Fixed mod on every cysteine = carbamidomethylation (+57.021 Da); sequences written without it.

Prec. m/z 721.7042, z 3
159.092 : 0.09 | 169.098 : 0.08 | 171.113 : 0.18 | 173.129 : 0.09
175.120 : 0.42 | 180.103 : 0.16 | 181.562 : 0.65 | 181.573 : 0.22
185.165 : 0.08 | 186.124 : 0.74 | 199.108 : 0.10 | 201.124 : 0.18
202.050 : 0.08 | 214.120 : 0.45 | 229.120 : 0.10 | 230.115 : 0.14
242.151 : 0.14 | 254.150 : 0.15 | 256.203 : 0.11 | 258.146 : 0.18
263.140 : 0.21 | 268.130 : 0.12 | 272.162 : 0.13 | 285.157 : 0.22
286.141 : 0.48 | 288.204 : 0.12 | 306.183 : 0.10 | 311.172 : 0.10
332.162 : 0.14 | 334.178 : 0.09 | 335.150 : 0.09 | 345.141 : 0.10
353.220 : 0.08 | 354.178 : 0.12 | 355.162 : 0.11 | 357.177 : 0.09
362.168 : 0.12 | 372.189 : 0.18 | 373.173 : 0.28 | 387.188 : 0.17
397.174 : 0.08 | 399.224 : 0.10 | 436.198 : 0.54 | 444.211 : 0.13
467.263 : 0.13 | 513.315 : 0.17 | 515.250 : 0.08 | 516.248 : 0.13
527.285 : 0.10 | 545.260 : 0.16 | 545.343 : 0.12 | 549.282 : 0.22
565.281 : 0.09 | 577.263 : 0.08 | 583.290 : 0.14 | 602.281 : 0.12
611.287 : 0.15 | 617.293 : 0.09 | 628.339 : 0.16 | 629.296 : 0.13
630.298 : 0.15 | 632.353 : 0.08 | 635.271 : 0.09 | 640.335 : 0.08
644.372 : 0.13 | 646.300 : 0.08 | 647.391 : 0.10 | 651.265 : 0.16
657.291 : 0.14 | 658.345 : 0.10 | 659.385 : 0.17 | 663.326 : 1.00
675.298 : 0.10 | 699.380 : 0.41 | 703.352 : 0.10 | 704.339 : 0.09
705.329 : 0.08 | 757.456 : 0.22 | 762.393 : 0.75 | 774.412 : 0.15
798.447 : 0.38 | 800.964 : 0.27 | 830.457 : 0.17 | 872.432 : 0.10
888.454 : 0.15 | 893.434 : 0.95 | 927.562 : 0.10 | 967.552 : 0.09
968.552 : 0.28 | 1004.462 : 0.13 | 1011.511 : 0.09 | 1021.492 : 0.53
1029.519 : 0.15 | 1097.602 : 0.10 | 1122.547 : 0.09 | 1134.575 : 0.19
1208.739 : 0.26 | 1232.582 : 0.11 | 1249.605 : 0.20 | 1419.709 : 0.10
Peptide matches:
1. NVASLTGTK[+42.0106]DLQMVNITCR, 99%
Monoisotopic mass: 2162.0824 Da; Error: +3.9 ppm; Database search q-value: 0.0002; Protein: Prohibitin-2 (PHB2, P50085); Measured neutral mass: 2162.091 Da; Order not fixed by the main ion series: N1-V2, L5-T8
What each peak is:
ion	m/z
internal VA	171.113
internal SL-CO	173.129
y1	175.120
a2	186.124
internal SL	201.124
b2	214.120
internal DL	229.120
internal LQ	242.151
internal TK[+42.0106]-H2O	254.150
internal VAS	258.146
b3-NH3	268.130
internal TK[+42.0106]	272.162
b3	285.157
internal K[+42.0106]D	286.141
y2	335.150
b4-H2O	354.178
b4-NH3	355.162
internal DLQ	357.177
b4	372.189
internal TK[+42.0106]D	387.188
internal K[+42.0106]DL	399.224
y3	436.198
internal GTK[+42.0106]D	444.211
b5-H2O	467.263
internal K[+42.0106]DLQ	527.285
y4	549.282
y5-NH3	646.300
y5	663.326
y6	762.393
y7	893.434
y8-NH3	1004.462
b10-H2O	1011.511
y8	1021.492
b10	1029.519
y9	1134.575
y10-NH3	1232.582
y10	1249.605
y11	1419.709

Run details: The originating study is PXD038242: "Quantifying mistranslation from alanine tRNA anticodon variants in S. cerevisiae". The sample is from Saccharomyces cerevisiae. Sample details: material: cells; medium: medium lacking leucine and uracil. Protease used: trypsin. The instrument was Orbitrap Eclipse, and the fragmentation method was HCD.